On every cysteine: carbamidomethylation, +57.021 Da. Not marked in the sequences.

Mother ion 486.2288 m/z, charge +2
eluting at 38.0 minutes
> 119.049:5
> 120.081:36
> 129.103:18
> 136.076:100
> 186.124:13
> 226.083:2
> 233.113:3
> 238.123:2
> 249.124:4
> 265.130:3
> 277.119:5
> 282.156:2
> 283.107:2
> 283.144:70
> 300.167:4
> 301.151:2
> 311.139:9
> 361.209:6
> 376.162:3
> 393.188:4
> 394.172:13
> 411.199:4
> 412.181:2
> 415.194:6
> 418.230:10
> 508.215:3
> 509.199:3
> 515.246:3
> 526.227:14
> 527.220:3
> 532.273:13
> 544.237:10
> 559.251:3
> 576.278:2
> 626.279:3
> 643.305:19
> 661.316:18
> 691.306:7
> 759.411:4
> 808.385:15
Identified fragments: y2 233.11 | y3 361.21 | y4 418.23 | y5 532.27 | y6 661.32 | y7 808.39 | b2 311.14 | y5-NH3 515.25 | y6-H2O 643.31 | a2 283.14 | GK internal 186.12 | FE-CO internal 249.12 | FE internal 277.12 | NGK internal 300.17 | GKD internal 301.15 | NGKD internal 415.19 | imm F 120.08 | imm Y 136.08
Peptide call: YFENGKDV 99%
Elemental formula: C44H62N10O15
Error: +3.5 ppm

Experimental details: The origin of the sample is Homo sapiens. Recorded for this sample: material: saliva; clinical group: healthy. How were the ions fragmented? By HCD.